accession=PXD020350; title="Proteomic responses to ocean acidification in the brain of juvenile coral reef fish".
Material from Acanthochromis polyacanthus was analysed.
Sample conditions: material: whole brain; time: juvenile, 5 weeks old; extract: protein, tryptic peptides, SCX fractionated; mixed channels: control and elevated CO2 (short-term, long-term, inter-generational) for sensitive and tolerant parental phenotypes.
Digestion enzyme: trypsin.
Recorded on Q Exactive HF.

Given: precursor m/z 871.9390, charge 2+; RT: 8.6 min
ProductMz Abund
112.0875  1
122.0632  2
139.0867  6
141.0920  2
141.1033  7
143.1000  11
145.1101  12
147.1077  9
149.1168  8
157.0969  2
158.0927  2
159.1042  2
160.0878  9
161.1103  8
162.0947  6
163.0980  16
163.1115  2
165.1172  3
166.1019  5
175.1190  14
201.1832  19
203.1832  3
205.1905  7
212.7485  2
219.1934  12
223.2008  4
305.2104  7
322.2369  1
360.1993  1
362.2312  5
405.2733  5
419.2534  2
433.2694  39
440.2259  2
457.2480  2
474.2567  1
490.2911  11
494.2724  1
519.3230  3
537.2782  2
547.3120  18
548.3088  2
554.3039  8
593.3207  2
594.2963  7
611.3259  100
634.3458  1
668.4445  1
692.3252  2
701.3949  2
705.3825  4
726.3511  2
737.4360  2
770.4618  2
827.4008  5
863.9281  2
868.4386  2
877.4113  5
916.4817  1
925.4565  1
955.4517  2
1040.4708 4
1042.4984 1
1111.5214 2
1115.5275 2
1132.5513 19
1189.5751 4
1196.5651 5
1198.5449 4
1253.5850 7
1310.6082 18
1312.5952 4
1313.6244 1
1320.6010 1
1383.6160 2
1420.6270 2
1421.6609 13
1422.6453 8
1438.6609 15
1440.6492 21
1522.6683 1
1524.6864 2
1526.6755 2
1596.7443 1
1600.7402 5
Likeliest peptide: [iTRAQ8plex]-QGGPGSQTDGPPGQR
Est. probability: 99%
PTMs: an iTRAQ 8-plex tag on the N-terminus
Mass error: -0.9 ppm
Matched intensity: 51%
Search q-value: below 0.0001
Protein match: Bassoon presynaptic cytomatrix protein (BSN, A0A3Q1ESJ5)
Location: 3601-3615
Observed mass: 1741.863 Da
Assigned peaks: 175.12: y1; 360.20: y3; 457.25: y4; 554.30: y5; 611.33: y6; 726.35: y7; 827.40: y8; 955.45: y9; 1042.50: y10; 1196.57: y12; 1253.59: y13; 1310.61: y14; 433.27: b1; 490.29: b2; 547.31: b3; 701.39: b5; 916.48: b7; 1132.55: b9; 1189.58: b10; 158.09: y1-NH3; 440.23: y4-NH3; 537.28: y5-NH3; 594.30: y6-NH3; 1115.53: b9-NH3; 405.27: a1; 519.32: a3; 112.09: imm. R-NH3; 305.21: tag ion